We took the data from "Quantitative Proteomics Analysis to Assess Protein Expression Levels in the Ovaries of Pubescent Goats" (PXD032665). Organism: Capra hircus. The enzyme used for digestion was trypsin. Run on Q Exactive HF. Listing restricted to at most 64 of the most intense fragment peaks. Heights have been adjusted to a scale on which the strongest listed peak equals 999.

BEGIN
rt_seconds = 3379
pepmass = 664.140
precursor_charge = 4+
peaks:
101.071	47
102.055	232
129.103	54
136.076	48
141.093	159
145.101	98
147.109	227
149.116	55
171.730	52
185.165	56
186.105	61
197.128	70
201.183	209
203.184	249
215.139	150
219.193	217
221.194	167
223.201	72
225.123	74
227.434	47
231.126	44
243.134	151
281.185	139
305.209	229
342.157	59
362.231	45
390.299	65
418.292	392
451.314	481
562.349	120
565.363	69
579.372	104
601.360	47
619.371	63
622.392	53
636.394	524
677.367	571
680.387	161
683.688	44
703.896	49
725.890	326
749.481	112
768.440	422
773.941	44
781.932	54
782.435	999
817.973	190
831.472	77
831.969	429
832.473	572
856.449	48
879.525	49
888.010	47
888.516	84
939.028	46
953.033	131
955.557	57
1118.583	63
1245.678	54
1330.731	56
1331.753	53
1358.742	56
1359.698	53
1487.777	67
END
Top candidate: (+304.21)-IFDTSLTRDPLVIELGQK(+304.21) (99%)
Molecular formula: C106[13C]14H201N29[15N]2O35
Theoretical neutral mass: 2652.5312 Da
Intensity explained: 63%
Cleavages seen: 12 of 17
Neutral mass: 2652.531 Da
Explained peaks: 451.314 [y1 +K(+304.21)]; 579.372 [y2 +Q]; 636.394 [y3 +G]; 749.481 [y4 +L]; 418.292 [b1 +(+304.21)-I]; 565.363 [b2 +F]; 680.387 [b3 +D]; 677.367 [b9 2+]; 725.890 [b10 2+ +P]; 782.435 [b11 2+ +L]; 831.969 [b12 2+ +V]; 888.516 [b13 2+ +I]; 953.033 [b14 2+ +E]; 562.349 [y2-NH3]; 619.371 [y3-NH3]; 390.299 [a1]; 197.128 [int. LT-H2O]; 215.139 [int. LT]; 225.123 [int. IE-H2O]; 243.134 [int. IE]; 101.071 [immonium Q]; 102.055 [immonium E]; 305.209 [cleaved tag]; 832.473 [b12 2+ M+1]